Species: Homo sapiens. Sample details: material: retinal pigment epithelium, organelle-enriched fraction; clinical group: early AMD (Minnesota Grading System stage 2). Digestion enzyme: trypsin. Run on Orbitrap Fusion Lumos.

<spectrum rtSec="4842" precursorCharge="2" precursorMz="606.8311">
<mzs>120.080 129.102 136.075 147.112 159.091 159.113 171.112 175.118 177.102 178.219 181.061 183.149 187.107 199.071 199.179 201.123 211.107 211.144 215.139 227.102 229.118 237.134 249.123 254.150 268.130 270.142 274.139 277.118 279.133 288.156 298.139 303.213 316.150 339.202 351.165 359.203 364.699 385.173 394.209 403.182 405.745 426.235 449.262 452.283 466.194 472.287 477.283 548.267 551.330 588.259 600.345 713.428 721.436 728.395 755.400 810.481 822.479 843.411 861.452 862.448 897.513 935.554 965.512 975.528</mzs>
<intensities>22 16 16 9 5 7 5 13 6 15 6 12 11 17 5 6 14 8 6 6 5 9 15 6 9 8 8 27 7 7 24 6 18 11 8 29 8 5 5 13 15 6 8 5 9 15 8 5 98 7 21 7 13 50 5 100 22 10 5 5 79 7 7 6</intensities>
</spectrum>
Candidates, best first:
  (+42.01)-SSVSPIQIPSR (0.99)
Mods: acetylation on the N-terminus
Molecular formula: C52H89N15O18
Monoisotopic mass: 1211.6510 Da
Precursor error: -2.8 ppm
Cleavages seen: 7 of 10
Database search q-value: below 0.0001
Organism: Homo sapiens
Order not shown by the fragments: S1-V3, P9-S10
Fragment annotation:
175.12 → y_1
199.07 → b_2-18
274.14 → internal-SVS
288.16 → a_3
298.14 → b_3-18
316.15 → b_3
339.20 → internal-PIQ
359.20 → y_3
385.17 → b_4-18
403.18 → b_4
405.75 → y_7^2
426.24 → internal-SPIQ
449.26 → y_8^2
452.28 → internal-PIQI
472.29 → y_4
600.35 → y_5
713.43 → y_6
810.48 → y_7
897.51 → y_8